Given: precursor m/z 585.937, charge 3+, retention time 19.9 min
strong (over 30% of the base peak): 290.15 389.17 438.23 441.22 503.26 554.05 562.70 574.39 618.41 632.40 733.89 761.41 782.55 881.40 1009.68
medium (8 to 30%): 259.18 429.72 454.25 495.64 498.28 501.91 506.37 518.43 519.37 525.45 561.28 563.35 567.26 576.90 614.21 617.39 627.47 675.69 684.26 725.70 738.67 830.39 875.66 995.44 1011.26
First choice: WIHSEDINEENVDR
How sure: 90%
Chemical formula: C74H110N22O28 | Monoisotopic mass: 1754.7860 Da | Cleavages seen: 6 of 13 | Neutral mass: 1754.789 Da
Identified fragments: {"290.15": "y2", "389.17": "y3", "438.23": "y7^2+", "441.22": "b7^2+", "498.28": "b8^2+", "503.26": "y4", "562.70": "b9^2+", "614.21": "y5-H2O", "618.41": "b10-H2O^2+", "627.47": "b10^2+", "632.40": "y5", "684.26": "b11^2+", "733.89": "b12^2+", "761.41": "y6", "782.55": "b13-H2O^2+", "881.40": "b7", "995.44": "b8"}

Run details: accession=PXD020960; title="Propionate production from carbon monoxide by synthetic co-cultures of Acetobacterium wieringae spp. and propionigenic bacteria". The study's record names Acetobacterium wieringae and Anaerotignum neopropionicum DSM 3847. Conditions of this sample: strain: Acetobacterium wieringae strain JM + Anaerotignum neopropionicum DSM 3847; material: cell pellet; treatment: carbon monoxide with 20 mM acetate; medium: basal medium with 1 mM formate, 0.1 g/L yeast extract, 20 mM acetate, CO/N2/CO2 (50:30:20) headspace; time: day 4; extract: SDS lysate, in-gel trypsin digest; fraction: gel slice 1. The proteins were cleaved with trypsin. The mass spectrometer used was LTQ Orbitrap, with CID as the fragmentation method. MS2 resolution: low (0.5 m/z tolerance).